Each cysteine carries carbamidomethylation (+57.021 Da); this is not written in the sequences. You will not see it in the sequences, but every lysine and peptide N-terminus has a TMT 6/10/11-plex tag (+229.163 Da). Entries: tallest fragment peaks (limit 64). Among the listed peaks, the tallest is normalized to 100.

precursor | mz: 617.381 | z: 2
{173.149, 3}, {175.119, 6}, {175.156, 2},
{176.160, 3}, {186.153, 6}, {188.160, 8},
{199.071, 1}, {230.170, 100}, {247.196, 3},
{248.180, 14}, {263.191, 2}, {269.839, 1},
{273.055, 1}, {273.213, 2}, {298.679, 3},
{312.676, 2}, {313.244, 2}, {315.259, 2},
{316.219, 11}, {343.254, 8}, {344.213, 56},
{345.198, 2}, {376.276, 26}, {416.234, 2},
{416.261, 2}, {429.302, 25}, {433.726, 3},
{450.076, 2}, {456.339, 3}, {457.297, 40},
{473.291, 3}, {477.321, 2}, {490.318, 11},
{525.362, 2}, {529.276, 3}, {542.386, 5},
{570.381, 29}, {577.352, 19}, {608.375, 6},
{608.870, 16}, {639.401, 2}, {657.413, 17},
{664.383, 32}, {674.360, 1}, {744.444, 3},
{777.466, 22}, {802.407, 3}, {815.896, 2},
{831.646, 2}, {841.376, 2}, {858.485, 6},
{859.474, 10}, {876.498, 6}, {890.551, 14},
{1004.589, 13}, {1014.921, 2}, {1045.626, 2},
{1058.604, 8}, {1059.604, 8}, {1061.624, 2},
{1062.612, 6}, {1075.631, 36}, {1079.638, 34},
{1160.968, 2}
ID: NLLSSNK
Reliability: 0.99
Mods: only the fixed ones
Molecular formula: C48[13C]8H98N12[15N]2O16
Share of listed intensity explained: 66%
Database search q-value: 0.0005
Source protein: AP-2 complex subunit alpha-1 (AP2A1, O95782)
Residues: 81-87
Species: Homo sapiens
Precursor neutral mass: 1232.747 Da
Labelled peaks:
m/z 376.276: y1
m/z 490.318: y2
m/z 577.352: y3
m/z 664.383: y4
m/z 777.466: y5
m/z 890.551: y6
m/z 344.213: b1
m/z 457.297: b2
m/z 570.381: b3
m/z 657.413: b4
m/z 744.444: b5
m/z 858.485: b6
m/z 473.291: y2-NH3
m/z 639.401: b4-H2O
m/z 316.219: a1
m/z 429.302: a2
m/z 542.386: a3
m/z 608.375: precursor-H2O^2+
m/z 608.870: precursor-NH3^2+
m/z 230.170: whole tag

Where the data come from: The biological source of the sample is Homo sapiens. Sample conditions: material: lung tissue; clinical group: never-smoker lung adenocarcinoma without EGFR or ALK alteration; extract: tryptic peptides, high-pH reversed-phase fraction, global proteome; fraction: 21. Proteolysis: trypsin. Data were collected with HCD fragmentation on Q Exactive.